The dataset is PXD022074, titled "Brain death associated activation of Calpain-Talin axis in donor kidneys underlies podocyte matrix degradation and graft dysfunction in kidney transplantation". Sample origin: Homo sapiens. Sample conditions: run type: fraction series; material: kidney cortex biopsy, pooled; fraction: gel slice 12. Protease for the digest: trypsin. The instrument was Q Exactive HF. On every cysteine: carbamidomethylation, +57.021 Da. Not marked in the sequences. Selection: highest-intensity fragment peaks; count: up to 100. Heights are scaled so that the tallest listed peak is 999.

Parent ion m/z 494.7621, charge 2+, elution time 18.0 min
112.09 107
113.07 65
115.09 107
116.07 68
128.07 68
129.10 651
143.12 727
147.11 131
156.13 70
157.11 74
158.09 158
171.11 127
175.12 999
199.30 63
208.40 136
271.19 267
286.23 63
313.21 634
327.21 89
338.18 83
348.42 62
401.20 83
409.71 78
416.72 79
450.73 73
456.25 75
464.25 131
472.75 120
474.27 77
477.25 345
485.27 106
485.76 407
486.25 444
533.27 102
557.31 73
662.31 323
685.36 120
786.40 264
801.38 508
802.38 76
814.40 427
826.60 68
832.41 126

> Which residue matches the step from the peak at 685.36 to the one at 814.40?
The separation is 129.04, consistent with glutamate (E) at residue mass 129.04.

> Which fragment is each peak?
175.12 y1; 533.27 y4; 662.31 y5; 409.71 y6^2; 171.11 b2; 327.21 b3; 456.25 b4; 557.31 b5; 685.36 b6; 814.40 b7; 157.11 y1-H2O; 158.09 y1-NH3; 801.38 y6-NH3; 401.20 y6-NH3^2; 450.73 y7-NH3^2; 143.12 a2; 786.40 a7; 485.76 p-H2O^2; 486.25 p-NH3^2; 112.09 immonium R-NH3

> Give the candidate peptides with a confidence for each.
1. AVRETQER [secure, 99%]

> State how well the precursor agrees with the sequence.
Theory gives m/z 494.7622; the error is then -0.1 ppm.

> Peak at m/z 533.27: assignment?
m/z 533.27: y4, the last 4 residues (TQER), charge 1+.